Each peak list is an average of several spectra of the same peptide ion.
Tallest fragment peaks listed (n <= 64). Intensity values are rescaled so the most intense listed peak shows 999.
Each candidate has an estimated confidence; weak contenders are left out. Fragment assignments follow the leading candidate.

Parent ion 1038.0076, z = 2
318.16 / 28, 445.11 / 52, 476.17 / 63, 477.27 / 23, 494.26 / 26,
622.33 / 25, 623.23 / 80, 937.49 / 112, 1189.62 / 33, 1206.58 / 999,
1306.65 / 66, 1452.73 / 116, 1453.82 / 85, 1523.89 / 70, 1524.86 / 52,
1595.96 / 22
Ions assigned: 622.33 -> y6 | 937.49 -> y9 +TIT | 1206.58 -> y12 +PGD | 1452.73 -> y14 +FV | 1523.89 -> y15 +A | 623.23 -> b6 | 1189.62 -> y12-NH3 | 1453.82 -> y14 iso1 | 1524.86 -> y15 iso1
Possible identities:
1. ESYTAAFVPGDTITGYGVAR | good
Mods: none; Matched intensity: 85%; Cleavages seen: 5 of 19; Order not shown by the fragments: E1-A5, F7-V8, P9-D11, T12-T14, G15-R20

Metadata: Organism(s): Zea mays. Frag. method: HCD. Fragment masses are of low resolution, good to about 0.5 m/z.